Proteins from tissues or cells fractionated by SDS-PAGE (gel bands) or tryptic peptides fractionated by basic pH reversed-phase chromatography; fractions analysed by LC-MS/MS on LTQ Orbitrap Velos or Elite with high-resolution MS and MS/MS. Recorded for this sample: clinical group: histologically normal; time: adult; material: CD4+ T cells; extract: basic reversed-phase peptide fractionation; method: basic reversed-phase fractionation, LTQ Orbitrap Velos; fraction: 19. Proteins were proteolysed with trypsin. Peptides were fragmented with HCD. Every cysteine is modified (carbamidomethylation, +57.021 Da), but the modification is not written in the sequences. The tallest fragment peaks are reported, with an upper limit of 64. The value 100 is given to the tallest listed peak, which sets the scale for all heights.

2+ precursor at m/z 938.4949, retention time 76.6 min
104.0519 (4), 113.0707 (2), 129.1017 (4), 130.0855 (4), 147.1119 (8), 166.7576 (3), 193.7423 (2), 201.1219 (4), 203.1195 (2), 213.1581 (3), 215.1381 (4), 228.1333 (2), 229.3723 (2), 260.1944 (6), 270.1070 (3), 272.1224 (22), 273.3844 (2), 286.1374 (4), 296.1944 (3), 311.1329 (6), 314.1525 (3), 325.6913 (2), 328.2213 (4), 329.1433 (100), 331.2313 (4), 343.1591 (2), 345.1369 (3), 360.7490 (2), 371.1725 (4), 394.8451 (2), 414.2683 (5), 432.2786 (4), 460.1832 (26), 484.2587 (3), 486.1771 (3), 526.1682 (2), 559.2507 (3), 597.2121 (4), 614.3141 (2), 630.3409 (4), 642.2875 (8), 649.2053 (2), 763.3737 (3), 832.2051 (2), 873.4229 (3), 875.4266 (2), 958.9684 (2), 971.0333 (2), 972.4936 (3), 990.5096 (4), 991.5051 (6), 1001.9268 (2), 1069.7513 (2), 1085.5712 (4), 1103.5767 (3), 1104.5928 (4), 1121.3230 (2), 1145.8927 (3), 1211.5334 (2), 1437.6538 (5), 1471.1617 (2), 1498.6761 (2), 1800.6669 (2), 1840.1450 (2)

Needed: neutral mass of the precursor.
Multiplying (m/z − 1.00728) by 2 gives a neutral mass of 1874.975 Da.

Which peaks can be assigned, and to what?
147.1119 y1+; 260.1944 y2+; 331.2313 y3+; 432.2786 y4+; 763.3737 y7+; 990.5096 y9+; 1103.5767 y10+; 272.1224 b2+; 329.1433 b3+; 460.1832 b4+; 559.2507 b5+; 129.1017 y1-H2O+; 130.0855 y1-NH3+; 414.2683 y4-H2O+; 630.3409 y6-H2O+; 873.4229 y8-H2O+; 972.4936 y9-H2O+; 1085.5712 y10-H2O+; 311.1329 b3-H2O+; 642.2875 b6-H2O+; 201.1219 int. VT; 213.1581 int. LV; 215.1381 int. TI; 228.1333 int. VQ; 328.2213 int. TIL; 343.1591 int. VQD; 345.1369 int. QDT; 104.0519 M immonium

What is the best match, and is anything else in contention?
(carb)-DLGMVTILVQDTDTALK
P(correct): 99%

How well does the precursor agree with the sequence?
The calculated value is m/z 938.4902, and the resulting error is +5.0 ppm.

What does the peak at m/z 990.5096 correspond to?
Peak at m/z 990.5096, assigned y9+: the last 9 residues (VQDTDTALK), charge 1+.